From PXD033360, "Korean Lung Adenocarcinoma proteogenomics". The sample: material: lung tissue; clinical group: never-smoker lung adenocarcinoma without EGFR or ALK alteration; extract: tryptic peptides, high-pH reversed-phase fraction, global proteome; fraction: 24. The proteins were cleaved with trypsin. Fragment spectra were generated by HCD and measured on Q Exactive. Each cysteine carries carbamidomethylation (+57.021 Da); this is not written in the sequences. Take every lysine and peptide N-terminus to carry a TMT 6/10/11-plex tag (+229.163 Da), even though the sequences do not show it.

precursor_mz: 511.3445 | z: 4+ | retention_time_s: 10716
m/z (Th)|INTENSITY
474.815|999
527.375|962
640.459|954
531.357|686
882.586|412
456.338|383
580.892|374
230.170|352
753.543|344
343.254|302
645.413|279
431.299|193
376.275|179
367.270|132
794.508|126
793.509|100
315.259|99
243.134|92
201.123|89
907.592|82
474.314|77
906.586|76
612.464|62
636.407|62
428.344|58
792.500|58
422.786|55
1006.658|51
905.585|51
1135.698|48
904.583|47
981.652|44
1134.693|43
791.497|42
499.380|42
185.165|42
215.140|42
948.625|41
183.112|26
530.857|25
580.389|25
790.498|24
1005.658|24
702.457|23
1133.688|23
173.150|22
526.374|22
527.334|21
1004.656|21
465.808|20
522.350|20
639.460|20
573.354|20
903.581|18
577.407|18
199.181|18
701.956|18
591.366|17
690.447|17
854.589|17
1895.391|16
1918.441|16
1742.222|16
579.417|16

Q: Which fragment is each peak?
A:
474.815  y4++
527.375  b3
640.459  b4
531.357  y5++
882.586  b6
456.338  b2
580.892  y6++
230.170  intact tag
753.543  b5
343.254  b1
645.413  y7++
431.299  y3++
376.275  y1
367.270  y2++
315.259  a1
243.134  int LE
201.123  int LS
612.464  a4
636.407  y7-H2O++
428.344  a2
422.786  y3-NH3++
981.652  b7
499.380  a3
215.140  int LE-CO
948.625  y4
183.112  int LS-H2O
702.457  y8++ iso1
465.808  y4-H2O++
522.350  y5-H2O++
573.354  int SQK
701.956  y8++
854.589  a6

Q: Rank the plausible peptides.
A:
#1 LIALLEVLSQKK (confident)